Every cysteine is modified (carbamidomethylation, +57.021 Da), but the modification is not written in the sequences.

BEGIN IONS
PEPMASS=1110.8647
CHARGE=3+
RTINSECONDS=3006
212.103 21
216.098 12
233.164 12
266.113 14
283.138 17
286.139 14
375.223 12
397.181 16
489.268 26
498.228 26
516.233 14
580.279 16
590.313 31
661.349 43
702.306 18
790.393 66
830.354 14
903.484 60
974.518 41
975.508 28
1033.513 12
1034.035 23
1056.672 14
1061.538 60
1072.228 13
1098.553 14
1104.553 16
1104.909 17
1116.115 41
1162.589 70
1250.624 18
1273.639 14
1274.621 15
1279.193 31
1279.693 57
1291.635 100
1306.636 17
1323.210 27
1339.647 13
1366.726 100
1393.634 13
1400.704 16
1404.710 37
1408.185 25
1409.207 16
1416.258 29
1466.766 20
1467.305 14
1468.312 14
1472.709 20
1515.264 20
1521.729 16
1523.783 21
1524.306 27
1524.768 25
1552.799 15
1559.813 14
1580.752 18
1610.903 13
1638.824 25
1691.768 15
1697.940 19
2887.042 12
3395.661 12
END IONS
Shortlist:
1) AVDTEDAQSFAEKEGLSFIETSALEATNVEK at M+1 35%
2) AVDTEDAQ[+0.9840]SFAEKEGLSFIETSALEATNVEK 15%
Matched peaks for the first candidate: 216.098 -> internal QS, 286.139 -> b3, 375.223 -> y3, 489.268 -> y4, 498.228 -> b5-H2O, 516.233 -> b5, 590.313 -> y5, 661.349 -> y6, 702.306 -> b7, 790.393 -> y7, 830.354 -> b8, 903.484 -> y8, 974.518 -> y9, 1061.538 -> y10, 1162.589 -> y11, 1250.624 -> y23^2, 1273.639 -> y12-H2O, 1274.621 -> y12-NH3, 1291.635 -> y12, 1404.710 -> y13, 1638.824 -> y15, 1691.768 -> b16

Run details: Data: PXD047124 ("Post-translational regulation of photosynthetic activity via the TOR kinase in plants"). Taxonomy: Nicotiana benthamiana. Experimental condition: material: leaf; treatment: biotin labelling; extract: streptavidin enrichment of biotinylated proteins. For digestion, trypsin was used. Run on Q Exactive, fragmented with HCD.